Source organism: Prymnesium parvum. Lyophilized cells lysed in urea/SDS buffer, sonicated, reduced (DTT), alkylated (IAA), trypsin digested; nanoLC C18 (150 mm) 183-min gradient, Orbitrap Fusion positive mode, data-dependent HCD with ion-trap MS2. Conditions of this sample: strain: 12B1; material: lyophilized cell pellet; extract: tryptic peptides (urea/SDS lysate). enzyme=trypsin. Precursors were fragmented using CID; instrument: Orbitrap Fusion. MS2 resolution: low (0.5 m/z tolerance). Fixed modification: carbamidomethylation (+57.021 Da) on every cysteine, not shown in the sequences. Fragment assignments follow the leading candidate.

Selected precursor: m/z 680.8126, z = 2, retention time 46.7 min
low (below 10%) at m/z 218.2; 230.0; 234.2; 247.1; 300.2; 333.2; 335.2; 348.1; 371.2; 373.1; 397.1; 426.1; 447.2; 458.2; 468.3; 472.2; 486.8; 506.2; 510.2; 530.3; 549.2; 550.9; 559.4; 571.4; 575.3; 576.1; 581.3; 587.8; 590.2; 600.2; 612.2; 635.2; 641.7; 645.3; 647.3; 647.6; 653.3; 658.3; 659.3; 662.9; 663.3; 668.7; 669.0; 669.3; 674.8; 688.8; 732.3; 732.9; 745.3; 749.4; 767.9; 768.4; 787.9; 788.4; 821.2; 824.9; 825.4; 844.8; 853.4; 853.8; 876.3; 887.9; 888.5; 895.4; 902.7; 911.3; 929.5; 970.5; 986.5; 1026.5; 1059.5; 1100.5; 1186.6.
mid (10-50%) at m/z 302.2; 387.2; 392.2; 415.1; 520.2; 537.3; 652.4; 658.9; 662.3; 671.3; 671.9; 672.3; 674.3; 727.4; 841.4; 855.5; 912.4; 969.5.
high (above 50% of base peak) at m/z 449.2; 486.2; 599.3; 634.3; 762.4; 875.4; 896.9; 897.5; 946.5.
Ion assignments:
ion	m/z
y2	335.2
y3	392.2
y4	449.2
y5	520.2
y6	634.3
y7	762.4
y8	875.4
y9	946.5
y10	1059.5
y10^2	530.3
y11^2	587.8
b3	302.2
b4	415.1
b5	486.2
b6	599.3
b7	727.4
b8	841.4
b9	912.4
b10	969.5
b11	1026.5
b12	1186.6
y7-NH3	745.3
y9-NH3	929.5
b4-H2O	397.1
b5-H2O	468.3
b6-H2O	581.3
b9-NH3	895.4
a4	387.2
a5	458.2
a6	571.4
precursor-H2O^2	671.9
b6 13C	600.2
y6 13C	635.2
y8 13C	876.3
b10 13C	970.5
Ranking:
1. DADIAIQNAGGCR (confidence 99%)
Modified residues: only the fixed ones
Monoisotopic mass: 1359.6201 Da
Precursor error: -7.0 ppm
Matched intensity: 59%
Source protein: 5'-nucleotidase (AB1Y20_008254, A0AB34IWM6)
Observed mass: 1359.611 Da
Order not fixed by the main ion series: D1-A2